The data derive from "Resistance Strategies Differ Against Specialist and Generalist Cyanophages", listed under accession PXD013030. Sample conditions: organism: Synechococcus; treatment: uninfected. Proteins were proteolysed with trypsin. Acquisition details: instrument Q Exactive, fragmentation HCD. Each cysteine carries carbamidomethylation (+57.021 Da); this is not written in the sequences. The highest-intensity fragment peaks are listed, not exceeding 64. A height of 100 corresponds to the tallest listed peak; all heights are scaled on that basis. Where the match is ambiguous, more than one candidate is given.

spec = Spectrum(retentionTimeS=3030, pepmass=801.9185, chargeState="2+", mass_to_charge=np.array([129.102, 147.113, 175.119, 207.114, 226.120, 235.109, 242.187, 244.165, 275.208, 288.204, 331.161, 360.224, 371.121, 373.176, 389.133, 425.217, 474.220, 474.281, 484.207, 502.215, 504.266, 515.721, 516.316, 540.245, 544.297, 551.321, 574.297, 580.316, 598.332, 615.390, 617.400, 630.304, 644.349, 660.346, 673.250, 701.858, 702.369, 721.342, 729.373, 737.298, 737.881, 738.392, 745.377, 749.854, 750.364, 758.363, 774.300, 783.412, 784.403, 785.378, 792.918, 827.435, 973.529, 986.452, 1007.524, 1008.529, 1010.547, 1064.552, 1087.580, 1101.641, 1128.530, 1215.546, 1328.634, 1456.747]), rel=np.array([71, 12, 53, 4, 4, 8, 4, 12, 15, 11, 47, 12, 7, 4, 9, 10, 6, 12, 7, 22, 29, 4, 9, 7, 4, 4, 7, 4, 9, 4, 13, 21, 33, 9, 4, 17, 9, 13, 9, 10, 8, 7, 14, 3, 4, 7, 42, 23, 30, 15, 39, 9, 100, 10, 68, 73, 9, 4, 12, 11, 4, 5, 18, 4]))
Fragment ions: 973.529: y_10+ | 129.102: y_1-H2O+ | 792.918: prec-H2O++ | 644.349: y_13++ | 502.215: b_5+ | 630.304: b_6+ | 1328.634: b_14+ | 701.858: y_14++ | 275.208: y_2+ | 745.377: y_15++ | 617.400: y_6+ | 147.113: y_1+ | 1101.641: y_11+ | 986.452: b_10+ | 389.133: int(SDGE) | 484.207: b_5-H2O+ | 474.220: a_5+ | 1215.546: b_13+ | 551.321: y_11++ | 1456.747: b_15+ | 373.176: b_4+ | 1128.530: b_12+
Leading candidate: LSDGEKPGSDAASLKK
Match probability: 99%
Modified residues: none; Formula: C67H115N19O26; Calculated mass: 1601.8261 Da; Precursor mass error: -2.3 ppm; Explained intensity: 41%; Cleavages seen: 11 of 15; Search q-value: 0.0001; Precursor neutral mass: 1601.822 Da